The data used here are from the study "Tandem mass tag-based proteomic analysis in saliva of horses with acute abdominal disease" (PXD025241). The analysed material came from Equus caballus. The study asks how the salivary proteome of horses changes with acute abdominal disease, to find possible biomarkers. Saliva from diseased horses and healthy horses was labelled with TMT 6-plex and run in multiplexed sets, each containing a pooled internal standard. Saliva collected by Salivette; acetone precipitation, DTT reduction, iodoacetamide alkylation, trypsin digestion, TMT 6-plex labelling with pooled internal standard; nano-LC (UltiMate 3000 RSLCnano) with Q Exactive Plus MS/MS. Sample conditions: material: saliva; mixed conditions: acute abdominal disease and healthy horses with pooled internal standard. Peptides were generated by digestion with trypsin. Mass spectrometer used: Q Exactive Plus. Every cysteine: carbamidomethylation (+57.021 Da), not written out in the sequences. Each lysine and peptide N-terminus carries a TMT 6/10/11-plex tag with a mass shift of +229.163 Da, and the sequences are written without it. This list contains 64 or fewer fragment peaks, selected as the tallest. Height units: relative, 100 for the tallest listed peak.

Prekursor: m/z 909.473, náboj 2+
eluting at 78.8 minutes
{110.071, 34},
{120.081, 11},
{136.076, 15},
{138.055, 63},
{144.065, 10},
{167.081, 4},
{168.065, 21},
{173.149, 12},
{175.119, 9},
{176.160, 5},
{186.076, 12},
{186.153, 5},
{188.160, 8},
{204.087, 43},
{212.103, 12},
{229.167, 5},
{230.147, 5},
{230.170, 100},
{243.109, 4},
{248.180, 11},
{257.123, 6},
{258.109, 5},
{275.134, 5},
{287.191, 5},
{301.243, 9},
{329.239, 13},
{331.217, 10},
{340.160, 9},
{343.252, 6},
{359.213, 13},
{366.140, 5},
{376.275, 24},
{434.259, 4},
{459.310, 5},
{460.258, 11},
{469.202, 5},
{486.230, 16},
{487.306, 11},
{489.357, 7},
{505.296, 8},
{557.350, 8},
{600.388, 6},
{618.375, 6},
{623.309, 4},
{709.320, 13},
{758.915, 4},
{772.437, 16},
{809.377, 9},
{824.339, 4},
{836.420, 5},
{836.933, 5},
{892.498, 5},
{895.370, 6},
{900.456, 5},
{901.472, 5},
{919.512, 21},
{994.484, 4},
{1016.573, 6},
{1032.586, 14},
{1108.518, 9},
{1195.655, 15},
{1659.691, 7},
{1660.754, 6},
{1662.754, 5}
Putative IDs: {"VVETNFIYHPNQQ": "99%"}
PTMs: only the fixed ones | Molecular formula: C80[13C]4H125N20[15N]O24 | Calculated monoisotopic mass: 1816.9311 Da | Backbone bonds with an ion: 8 of 12 | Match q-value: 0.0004 | Protein: Carbonic anhydrase (CA6, B7X749) | Species: Equus caballus | Specificity: one end was not made by the enzyme | Residues whose order the peaks leave open: V2-E3, T4-N5, P10-N11
Fragment ions: 110.071 imm H; 120.081 imm F; 136.076 imm Y; 230.170 tag ion; 257.123 y2-H2O; 258.109 y2-NH3; 275.134 y2; 301.243 a1; 329.239 b1; 340.160 int. PNQ; 469.202 y4-NH3; 486.230 y4; 557.350 b3; 772.437 b5; 900.456 precursor-H2O 2+; 919.512 b6; 1032.586 b7; 1195.655 b8